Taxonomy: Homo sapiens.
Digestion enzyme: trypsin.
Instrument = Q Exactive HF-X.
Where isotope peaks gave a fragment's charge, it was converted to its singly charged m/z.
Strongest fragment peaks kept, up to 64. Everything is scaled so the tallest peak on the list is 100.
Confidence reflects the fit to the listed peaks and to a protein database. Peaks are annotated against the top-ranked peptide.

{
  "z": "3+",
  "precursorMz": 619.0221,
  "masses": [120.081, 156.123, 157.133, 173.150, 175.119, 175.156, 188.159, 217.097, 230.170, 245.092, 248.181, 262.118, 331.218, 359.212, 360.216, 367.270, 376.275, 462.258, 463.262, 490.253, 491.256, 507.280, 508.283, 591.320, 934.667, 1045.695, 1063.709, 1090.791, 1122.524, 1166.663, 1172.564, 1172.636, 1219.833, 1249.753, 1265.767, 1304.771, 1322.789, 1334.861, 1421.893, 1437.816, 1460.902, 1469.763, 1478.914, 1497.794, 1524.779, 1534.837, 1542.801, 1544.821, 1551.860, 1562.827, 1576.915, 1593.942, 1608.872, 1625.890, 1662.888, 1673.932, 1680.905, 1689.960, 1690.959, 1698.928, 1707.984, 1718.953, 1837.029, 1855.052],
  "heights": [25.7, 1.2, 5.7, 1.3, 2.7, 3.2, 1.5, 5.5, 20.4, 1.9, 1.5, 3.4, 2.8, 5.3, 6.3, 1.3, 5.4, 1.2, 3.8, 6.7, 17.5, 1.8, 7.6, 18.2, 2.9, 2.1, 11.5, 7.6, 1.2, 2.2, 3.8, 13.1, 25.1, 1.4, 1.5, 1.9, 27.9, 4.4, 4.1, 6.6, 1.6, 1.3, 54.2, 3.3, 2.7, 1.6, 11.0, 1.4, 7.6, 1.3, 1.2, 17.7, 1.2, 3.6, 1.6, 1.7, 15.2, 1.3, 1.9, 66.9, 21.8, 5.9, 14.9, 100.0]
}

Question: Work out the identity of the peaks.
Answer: [(376.28, "y1 +K(tmt)"), (367.27, "y2++ +K(tmt)"), (1090.79, "y3 +K(tmt)"), (1219.83, "y4 +E"), (1334.86, "y5 +D"), (1421.89, "y6 +S"), (1478.91, "y7 +G"), (1593.94, "y8 +D"), (1707.98, "y9 +N"), (262.12, "b2 +FN"), (1122.52, "b8"), (1460.90, "y7-H2O"), (1576.92, "y8-NH3"), (1689.96, "y9-H2O"), (1690.96, "y9-NH3"), (245.09, "b2-NH3"), (1855.05, "precursor"), (120.08, "imm(F)"), (230.17, "whole tag")]

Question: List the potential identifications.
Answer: FNDGSDEK(tmt)K(tmt)K(tmt) - very strong

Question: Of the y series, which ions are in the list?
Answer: y1, y2, y3, y4, y5, y6, y7, y8 and y9.